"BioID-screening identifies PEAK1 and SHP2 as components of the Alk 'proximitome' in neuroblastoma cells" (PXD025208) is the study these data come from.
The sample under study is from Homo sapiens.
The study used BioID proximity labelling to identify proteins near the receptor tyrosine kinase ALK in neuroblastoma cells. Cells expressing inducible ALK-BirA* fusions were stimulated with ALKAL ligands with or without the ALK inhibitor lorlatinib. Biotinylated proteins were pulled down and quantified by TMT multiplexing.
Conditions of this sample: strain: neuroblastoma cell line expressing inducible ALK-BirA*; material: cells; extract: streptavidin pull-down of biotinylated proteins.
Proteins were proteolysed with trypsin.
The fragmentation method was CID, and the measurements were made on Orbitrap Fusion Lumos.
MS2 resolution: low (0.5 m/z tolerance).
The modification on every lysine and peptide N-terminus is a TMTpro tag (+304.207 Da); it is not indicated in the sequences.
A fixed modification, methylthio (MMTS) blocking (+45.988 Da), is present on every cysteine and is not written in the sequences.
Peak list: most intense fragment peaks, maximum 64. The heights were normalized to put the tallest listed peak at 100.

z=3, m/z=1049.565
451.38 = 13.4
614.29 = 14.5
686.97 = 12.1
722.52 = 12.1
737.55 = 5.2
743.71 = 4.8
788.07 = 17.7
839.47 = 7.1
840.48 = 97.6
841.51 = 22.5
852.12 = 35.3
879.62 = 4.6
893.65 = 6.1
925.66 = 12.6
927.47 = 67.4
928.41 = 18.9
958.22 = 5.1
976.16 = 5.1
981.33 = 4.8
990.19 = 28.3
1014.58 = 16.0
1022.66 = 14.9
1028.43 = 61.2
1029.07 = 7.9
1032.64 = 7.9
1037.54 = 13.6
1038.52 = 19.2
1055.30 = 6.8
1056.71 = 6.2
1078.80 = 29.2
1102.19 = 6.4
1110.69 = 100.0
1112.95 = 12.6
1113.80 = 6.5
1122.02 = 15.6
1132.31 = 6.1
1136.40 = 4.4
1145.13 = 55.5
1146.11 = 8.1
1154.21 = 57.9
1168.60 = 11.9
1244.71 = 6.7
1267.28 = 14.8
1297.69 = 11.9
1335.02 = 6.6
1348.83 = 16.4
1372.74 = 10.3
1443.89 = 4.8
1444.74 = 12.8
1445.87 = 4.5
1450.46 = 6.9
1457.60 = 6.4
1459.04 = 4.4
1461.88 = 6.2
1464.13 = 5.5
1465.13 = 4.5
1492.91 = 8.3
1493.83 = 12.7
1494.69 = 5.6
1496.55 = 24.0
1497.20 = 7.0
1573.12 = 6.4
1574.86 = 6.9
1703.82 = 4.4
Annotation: y1 +K 451.38 | y2 +Y 614.29 | y4 +PE 840.48 | y5 +S 927.47 | y7 +LQ 1168.60 | y8 +E 1297.69 | y9 +M(ox) 1444.74 | y11 +MQ 1703.82 | b1 +K 737.55 | b5 1244.71 | b6 +Q 1372.74 | b6^2 686.97 | b7 +A 1443.89 | b7^2 722.52 | b8 +M 1574.86 | b8^2 788.07 | b9^2 +Q 852.12 | b10^2 +M(ox) 925.66 | b11^2 +E 990.19 | b13^2 +LQ 1110.69 | b14^2 +S 1154.21 | b16^2 +PE 1267.28 | b17^2 +Y 1348.83 | y6-NH3 1038.52 | b14-H2O^2 1145.13 | y6-H2O or b12-H2O^2 1037.54 | y4 13C 841.51 | y5 13C 928.41 | y9 13C 1445.87
Ranking:
1. KHQELQAMQM(ox)ELQSPEYK - 0.85
2. KHQELQAM(ox)QMELQSPEYK - 0.15
Same sequence; the site is what is uncertain.
Molecular formula: C119[13C]21H227N29[15N]6O41S2
Theoretical neutral mass: 3145.6722 Da
Explained intensity: 67%
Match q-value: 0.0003
Protein: ALK tyrosine kinase receptor (ALK, Q9UM73)
Position in protein: 1062-1079
Neutral mass: 3145.673 Da